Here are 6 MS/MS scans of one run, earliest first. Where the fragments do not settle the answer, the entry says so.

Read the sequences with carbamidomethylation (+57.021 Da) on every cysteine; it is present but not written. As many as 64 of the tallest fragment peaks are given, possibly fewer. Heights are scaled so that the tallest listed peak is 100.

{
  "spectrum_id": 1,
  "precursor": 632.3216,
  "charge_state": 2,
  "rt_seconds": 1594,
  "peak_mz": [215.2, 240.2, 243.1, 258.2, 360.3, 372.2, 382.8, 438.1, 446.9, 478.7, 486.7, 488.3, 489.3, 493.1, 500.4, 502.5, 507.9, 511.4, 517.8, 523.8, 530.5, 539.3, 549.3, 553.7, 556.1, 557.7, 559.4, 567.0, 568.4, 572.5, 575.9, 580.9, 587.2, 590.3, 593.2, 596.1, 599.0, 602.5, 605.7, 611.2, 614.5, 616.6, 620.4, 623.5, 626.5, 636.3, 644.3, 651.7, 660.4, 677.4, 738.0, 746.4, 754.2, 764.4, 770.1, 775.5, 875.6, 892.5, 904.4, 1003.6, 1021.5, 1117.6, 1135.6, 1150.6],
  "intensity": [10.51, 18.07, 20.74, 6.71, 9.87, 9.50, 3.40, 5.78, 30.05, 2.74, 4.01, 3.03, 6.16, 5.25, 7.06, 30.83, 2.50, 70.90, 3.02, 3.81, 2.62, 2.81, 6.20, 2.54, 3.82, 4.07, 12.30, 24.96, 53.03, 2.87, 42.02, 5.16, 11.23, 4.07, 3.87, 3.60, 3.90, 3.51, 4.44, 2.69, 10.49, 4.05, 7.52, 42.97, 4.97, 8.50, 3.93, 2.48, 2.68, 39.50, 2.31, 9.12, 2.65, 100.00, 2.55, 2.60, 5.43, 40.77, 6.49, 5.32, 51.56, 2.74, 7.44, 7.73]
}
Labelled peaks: no assignments
Best candidate: no reliable match
Observed mass: 1262.629 Da

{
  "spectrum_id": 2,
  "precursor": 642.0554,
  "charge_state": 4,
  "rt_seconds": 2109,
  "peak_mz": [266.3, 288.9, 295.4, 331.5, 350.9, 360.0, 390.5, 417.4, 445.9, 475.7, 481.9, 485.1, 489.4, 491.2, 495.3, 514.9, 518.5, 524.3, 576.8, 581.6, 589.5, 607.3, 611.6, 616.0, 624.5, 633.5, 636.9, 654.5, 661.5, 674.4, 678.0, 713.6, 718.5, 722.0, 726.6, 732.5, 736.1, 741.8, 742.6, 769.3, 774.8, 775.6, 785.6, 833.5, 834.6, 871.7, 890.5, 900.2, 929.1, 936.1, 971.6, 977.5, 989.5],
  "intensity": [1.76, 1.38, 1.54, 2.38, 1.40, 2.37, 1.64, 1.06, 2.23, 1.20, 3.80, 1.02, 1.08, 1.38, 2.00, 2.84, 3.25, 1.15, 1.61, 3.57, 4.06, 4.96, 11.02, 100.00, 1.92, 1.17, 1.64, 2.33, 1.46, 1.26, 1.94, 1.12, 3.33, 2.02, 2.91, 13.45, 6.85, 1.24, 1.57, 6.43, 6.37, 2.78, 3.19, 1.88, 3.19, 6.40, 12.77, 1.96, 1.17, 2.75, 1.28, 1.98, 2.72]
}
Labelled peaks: no assignments
Best candidate: none found
Observed mass: 2564.192 Da

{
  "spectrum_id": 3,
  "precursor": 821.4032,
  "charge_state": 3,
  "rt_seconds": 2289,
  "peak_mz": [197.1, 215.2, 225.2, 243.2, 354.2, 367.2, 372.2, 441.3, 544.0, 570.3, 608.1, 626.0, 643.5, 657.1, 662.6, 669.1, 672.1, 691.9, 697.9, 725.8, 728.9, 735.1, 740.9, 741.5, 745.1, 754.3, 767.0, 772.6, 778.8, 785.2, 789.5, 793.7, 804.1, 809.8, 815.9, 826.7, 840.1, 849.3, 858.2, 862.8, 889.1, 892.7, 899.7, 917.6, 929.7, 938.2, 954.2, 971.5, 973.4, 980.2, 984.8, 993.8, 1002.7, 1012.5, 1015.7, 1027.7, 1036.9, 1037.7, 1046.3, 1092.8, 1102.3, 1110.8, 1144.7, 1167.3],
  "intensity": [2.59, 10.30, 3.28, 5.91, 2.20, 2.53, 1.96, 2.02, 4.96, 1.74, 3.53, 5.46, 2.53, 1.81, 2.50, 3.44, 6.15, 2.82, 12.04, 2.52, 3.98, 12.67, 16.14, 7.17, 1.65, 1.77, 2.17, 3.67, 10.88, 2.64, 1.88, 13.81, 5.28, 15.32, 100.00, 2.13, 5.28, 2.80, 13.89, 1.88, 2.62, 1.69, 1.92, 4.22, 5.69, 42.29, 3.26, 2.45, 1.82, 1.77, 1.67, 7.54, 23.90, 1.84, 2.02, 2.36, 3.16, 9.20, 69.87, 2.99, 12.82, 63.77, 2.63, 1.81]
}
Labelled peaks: no assignments
Best candidate: no reliable match
Observed mass: 2461.188 Da

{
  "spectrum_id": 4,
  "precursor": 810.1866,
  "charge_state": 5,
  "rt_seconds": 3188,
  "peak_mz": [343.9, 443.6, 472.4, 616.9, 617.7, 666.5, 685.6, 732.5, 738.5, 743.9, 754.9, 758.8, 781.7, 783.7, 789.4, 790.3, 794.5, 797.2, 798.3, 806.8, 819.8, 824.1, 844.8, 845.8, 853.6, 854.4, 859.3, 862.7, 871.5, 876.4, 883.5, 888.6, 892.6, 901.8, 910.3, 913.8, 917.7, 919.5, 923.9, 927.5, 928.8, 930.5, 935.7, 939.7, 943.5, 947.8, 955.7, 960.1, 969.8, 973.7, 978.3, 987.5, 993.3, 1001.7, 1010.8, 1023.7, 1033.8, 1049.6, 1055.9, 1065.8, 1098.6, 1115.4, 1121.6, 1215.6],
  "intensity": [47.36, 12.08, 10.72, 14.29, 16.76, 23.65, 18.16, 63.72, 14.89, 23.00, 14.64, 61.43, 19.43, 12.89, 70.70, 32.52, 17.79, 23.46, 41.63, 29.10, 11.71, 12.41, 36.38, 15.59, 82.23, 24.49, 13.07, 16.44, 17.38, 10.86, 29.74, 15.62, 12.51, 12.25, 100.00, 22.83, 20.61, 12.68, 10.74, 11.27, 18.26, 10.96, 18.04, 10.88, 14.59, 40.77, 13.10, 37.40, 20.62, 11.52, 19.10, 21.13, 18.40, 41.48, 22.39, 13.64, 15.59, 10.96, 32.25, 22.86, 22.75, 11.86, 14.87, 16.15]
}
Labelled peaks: 472.4 y4+, 616.9 y11++, 666.5 y12++, 685.6 y6+, 789.4 y14++, 806.8 parent-H2O^5, 853.6 y15++, 883.5 b7+, 910.3 y16++, 1001.7 b18++, 1023.7 y18++, 1055.9 y29+++, 1065.8 b19++, 1215.6 y11-NH3+
Best candidate: M[Oxidation]LHDNQQGSSQPRQSGSFKVLQDMVSEESDGRPVTR
Estimated probability: 85%
PTMs: oxidation on M1 | Elemental formula: C165H268N54O61S2 | Calculated monoisotopic mass: 4045.8970 Da | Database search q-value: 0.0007 | Taxon: Pogona vitticeps | Observed mass: 4045.897 Da

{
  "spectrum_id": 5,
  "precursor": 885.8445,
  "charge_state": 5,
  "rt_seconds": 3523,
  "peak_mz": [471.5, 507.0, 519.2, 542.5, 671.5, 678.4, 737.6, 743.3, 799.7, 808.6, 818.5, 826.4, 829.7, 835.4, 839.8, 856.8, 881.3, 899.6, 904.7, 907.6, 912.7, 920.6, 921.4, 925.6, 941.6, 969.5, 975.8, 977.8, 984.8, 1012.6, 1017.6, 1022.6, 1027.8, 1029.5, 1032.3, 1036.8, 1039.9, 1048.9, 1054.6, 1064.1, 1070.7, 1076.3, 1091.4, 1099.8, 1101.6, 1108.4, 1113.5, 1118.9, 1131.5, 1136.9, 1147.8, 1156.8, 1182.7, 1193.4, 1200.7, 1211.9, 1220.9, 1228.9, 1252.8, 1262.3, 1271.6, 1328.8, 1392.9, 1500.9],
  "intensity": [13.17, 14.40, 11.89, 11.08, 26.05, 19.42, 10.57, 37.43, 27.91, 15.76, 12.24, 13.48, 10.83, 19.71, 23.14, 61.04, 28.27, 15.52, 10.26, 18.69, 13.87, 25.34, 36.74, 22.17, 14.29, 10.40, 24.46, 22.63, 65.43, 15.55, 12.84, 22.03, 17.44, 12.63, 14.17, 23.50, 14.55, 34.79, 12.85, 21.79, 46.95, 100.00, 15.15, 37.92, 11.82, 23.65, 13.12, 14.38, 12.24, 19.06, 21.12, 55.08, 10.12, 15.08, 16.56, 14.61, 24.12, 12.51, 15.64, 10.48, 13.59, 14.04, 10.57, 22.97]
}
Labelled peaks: 671.5 y6+, 678.4 y12++, 743.3 y13++, 799.7 y14++, 826.4 b9+, 856.8 y15++, 907.6 b10-H2O+, 920.6 y16++, 925.6 b10+, 984.8 y17++, 1048.9 y18++ or b20-H2O++, 1054.6 b11-H2O+, 1076.3 y28+++, 1156.8 y20++, 1182.7 b12-H2O+, 1200.7 b12+, 1220.9 y21++ or b23-H2O++, 1392.9 y24++, 1500.9 y26++
Best candidate: LLGPESAASVFQPQSEENTQDTQQQNLESTRLQVPTAQVR
Estimated probability: 90%
PTMs: none | Elemental formula: C186H302N56O69 | Calculated monoisotopic mass: 4424.1844 Da | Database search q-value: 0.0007 | Taxon: Pogona vitticeps | Observed mass: 4424.186 Da

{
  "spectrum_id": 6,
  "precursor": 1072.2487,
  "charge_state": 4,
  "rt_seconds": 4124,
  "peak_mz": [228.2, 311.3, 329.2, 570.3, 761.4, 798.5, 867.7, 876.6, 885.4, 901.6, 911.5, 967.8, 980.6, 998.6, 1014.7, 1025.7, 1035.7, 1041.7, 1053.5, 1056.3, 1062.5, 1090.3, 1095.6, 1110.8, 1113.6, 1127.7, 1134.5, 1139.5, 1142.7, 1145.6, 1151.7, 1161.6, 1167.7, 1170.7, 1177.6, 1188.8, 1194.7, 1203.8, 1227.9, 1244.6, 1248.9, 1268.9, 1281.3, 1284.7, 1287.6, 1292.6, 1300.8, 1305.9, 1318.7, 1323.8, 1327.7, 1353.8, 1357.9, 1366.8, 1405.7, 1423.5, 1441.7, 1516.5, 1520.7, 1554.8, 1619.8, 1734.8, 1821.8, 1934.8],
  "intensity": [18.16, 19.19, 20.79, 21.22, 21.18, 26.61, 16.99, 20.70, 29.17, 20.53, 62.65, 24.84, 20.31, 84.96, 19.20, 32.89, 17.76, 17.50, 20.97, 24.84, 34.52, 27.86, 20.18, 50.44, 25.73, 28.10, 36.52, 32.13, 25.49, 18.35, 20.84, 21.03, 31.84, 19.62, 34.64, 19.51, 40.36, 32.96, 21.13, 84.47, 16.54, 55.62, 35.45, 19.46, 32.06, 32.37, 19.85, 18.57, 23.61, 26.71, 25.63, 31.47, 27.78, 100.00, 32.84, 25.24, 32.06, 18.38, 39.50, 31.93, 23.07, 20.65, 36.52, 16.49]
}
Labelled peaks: no assignments
Best candidate: no reliable match
Observed mass: 4284.966 Da

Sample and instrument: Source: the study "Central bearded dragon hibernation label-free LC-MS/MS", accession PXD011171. Biological source: Pogona vitticeps. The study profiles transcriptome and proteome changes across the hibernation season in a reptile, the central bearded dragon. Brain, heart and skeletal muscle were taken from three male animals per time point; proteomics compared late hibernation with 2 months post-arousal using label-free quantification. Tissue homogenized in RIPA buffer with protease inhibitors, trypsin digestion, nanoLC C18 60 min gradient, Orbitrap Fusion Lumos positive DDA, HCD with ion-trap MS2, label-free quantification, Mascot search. Cleaved with trypsin. The data come from Orbitrap Fusion Lumos. Expect fragment mass errors of up to 0.5 m/z.